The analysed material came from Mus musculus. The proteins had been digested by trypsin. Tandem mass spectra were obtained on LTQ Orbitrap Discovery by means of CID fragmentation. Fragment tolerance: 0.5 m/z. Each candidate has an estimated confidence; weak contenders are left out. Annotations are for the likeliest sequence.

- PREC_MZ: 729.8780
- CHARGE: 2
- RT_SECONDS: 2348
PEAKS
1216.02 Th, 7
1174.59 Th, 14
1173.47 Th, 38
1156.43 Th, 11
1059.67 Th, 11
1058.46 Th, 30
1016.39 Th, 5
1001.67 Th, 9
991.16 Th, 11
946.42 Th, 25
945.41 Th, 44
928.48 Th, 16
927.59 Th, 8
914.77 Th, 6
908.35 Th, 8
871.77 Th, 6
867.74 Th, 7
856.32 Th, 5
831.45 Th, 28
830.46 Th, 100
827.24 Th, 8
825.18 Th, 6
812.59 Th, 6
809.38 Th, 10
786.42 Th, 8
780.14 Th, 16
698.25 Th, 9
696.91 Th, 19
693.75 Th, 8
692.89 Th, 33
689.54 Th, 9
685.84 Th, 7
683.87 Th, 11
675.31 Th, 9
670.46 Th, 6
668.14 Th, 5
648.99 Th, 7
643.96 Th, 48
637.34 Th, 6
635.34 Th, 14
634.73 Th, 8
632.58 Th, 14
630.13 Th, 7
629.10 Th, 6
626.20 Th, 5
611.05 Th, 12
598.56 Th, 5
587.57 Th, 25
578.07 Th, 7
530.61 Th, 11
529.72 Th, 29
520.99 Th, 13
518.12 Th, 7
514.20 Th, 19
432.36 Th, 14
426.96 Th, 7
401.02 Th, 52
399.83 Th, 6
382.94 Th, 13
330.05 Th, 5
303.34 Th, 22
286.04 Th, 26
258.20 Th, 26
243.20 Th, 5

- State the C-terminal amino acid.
  R = arginine.

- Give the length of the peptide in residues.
  Residue count: 12.

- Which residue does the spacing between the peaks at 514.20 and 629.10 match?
  The gap is 114.90, which matches aspartate (D), residue mass 115.03.

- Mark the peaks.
  303.34 → y2 +KR
432.36 → y3 +E
830.46 → y7
945.41 → y8 +D
1058.46 → y9 +L
529.72 → y9^2
1173.47 → y10 +D
587.57 → y10^2
643.96 → y11^2 +L
286.04 → b2 +(cam)-DL
401.02 → b3 +D
514.20 → b4 +L
629.10 → b5 +D
827.24 → b7 +TP
1156.43 → b10 +SIE
812.59 → y7-18
928.48 → y8-17
382.94 → b3-18
611.05 → b5-18
809.38 → b7-18
258.20 → a2
831.45 → y7+i
946.42 → y8+i
1174.59 → y10+i

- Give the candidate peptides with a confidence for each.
  * (cam)-DLDLDTPSIEKR - 0.85
* none of these - 0.15